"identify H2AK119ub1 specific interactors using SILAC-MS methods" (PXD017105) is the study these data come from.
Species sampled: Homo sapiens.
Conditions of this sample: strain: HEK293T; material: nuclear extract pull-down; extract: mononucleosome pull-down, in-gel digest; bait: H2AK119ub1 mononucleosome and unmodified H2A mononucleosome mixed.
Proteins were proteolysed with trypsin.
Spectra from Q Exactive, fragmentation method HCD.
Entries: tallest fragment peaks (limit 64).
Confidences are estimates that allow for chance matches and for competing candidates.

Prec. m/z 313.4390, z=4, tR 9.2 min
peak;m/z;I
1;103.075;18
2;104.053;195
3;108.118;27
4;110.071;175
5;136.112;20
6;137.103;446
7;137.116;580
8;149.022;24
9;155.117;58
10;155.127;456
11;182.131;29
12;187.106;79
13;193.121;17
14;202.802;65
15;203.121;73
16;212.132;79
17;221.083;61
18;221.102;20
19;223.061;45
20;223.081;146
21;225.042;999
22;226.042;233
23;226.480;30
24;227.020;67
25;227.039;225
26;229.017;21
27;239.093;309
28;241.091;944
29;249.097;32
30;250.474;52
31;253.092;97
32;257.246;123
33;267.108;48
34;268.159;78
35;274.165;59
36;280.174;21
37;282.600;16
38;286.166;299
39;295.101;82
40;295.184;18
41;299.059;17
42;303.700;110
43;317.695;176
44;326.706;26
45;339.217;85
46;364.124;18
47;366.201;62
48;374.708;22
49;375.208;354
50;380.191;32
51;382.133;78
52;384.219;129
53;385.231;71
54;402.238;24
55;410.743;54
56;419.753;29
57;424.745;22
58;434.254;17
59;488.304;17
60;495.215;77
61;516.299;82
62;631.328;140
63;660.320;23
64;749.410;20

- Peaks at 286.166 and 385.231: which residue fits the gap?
  Spacing 99.065 -> valine (V), residue mass 99.068.

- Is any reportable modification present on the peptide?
  Yes. Mods: a heavy SILAC label on K1, a heavy SILAC label on K2 and a heavy SILAC label on K10.

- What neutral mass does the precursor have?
  The calculation (m/z − 1.00728) × 4 returns 1249.727 Da.

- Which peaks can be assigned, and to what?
    155.127 y1
  286.166 y2
  385.231 y3
  193.121 y3²⁺
  137.116 b2²⁺
  326.706 b5²⁺
  384.219 b6²⁺
  366.201 b9³⁺
  749.410 b6-H2O
  375.208 b6-H2O²⁺
  424.745 b7-H2O²⁺
  364.124 EHD-H2O internal
  380.191 IEH internal
  382.133 EHD internal
  495.215 IEHD internal
  516.299 K(+8.01)IEH internal
  104.053 imm. M
  110.071 imm. H

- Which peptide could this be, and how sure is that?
  K(+8.01)K(+8.01)IEHDVVMK(+8.01)
P(correct): 0.98
Lower-ranked matches: none in contention

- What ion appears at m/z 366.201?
  Ion: b9³⁺. m/z: 366.201. Corresponds to the first 9 residues (KKIEHDVVM), charge 3+.

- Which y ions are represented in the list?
  y1, y2 and y3.